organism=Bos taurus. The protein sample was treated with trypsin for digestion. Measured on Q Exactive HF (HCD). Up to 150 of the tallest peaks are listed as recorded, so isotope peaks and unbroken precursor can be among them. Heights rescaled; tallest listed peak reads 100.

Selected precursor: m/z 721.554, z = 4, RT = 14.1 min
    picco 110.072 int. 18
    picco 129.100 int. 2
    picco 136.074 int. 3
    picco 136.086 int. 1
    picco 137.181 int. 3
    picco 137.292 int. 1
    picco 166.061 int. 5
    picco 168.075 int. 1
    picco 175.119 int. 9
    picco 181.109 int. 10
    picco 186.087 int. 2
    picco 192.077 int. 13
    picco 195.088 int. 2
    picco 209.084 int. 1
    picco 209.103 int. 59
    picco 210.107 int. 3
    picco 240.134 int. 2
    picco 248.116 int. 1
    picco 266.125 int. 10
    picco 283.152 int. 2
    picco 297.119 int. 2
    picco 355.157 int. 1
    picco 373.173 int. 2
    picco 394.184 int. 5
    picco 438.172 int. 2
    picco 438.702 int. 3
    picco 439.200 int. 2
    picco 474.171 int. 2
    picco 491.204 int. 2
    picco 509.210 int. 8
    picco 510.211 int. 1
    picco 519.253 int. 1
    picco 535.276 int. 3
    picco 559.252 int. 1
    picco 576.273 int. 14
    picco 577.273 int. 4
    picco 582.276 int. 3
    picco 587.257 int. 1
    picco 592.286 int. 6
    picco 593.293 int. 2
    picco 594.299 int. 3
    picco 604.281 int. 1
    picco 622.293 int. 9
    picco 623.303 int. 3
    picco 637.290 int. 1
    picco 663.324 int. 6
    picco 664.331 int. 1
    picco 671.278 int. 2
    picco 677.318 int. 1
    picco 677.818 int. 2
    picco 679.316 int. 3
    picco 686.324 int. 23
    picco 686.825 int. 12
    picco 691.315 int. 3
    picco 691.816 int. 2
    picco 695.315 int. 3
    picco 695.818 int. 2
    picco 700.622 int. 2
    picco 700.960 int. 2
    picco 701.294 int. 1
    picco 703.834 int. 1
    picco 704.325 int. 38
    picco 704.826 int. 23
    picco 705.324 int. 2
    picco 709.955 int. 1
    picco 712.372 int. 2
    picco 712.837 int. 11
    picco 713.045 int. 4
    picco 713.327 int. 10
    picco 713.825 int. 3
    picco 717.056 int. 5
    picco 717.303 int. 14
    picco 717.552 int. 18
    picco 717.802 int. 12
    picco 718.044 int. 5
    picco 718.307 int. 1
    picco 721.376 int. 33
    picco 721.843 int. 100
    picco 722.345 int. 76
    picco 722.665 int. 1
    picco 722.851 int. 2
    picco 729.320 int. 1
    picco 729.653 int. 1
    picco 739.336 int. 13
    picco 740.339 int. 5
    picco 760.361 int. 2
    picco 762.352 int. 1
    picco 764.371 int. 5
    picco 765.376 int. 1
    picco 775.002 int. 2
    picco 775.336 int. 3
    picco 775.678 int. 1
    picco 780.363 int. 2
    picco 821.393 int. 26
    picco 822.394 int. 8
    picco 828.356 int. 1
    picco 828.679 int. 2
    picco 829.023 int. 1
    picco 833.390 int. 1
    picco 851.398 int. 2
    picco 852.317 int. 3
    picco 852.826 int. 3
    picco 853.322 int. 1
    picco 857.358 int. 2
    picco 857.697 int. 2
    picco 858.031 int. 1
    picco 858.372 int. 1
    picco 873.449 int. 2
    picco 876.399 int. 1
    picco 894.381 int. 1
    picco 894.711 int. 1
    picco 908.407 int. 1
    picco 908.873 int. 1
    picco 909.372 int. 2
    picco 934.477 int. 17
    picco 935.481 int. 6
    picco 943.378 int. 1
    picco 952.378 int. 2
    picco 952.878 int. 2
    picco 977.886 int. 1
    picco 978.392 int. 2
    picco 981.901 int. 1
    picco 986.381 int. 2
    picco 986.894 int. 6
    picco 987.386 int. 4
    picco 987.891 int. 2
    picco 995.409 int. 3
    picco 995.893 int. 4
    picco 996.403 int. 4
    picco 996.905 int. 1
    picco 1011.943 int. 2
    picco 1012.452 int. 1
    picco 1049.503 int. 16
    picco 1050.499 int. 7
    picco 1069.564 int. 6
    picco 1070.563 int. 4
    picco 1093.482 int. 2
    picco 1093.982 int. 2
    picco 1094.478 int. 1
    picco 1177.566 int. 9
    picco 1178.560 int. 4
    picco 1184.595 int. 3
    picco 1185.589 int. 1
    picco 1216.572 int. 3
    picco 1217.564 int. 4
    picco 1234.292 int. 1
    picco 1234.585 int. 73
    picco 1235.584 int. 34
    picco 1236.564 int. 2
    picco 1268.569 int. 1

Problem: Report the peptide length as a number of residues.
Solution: 24 residues long.

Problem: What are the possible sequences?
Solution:
1. QGQSC(+57.02)HYDETDRQDLSSHYGQTDR (very high)

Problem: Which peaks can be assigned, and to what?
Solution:
- y1, 175.12
- y4, 519.25
- y5, 576.27
- y6, 739.34
- y7, 876.40
- y7 2+, 438.70
- y10 2+, 582.28
- y17 2+, 1011.94
- y18 2+, 1093.48
- y18 3+, 729.32
- y19 3+, 775.00
- y20 3+, 828.36
- y21 3+, 857.36
- b2, 186.09
- y5-NH3, 559.25
- b2-H2O, 168.08
- b3-NH3, 297.12
- b14-NH3 2+, 852.32
- b16-NH3 2+, 952.38
- b17-H2O 2+, 995.41
- b17-NH3 2+, 995.89
- p-H2O 4+, 717.06
- p-NH3 4+, 717.30
- imm(H), 110.07
- imm(Y), 136.07
- y7 2+ iso1, 439.20
- y5 iso1, 577.27
- p-NH3 4+ iso1, 717.55
- p-NH3 4+ iso2, 717.80
- y18 3+ iso1, 729.65
- y6 iso1, 740.34
- y19 3+ iso1, 775.34
- b14-NH3 2+ iso1, 852.83
- b14-NH3 2+ iso2, 853.32
- y21 3+ iso1, 857.70
- y21 3+ iso2, 858.03
- y21 3+ iso3, 858.37
- b16-NH3 2+ iso1, 952.88
- b17-NH3 2+ iso1, 996.40
- b17-NH3 2+ iso2, 996.91
- y17 2+ iso1, 1012.45
- y18 2+ iso1, 1093.98
- y18 2+ iso2, 1094.48

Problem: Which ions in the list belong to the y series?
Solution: y1, y4, y5, y6, y7, y10, y17, y18, y19, y20 and y21.

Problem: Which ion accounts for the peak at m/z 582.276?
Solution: The identity of the m/z 582.276 peak is y10 2+: the last 10 residues (LSSHYGQTDR), charge 2+.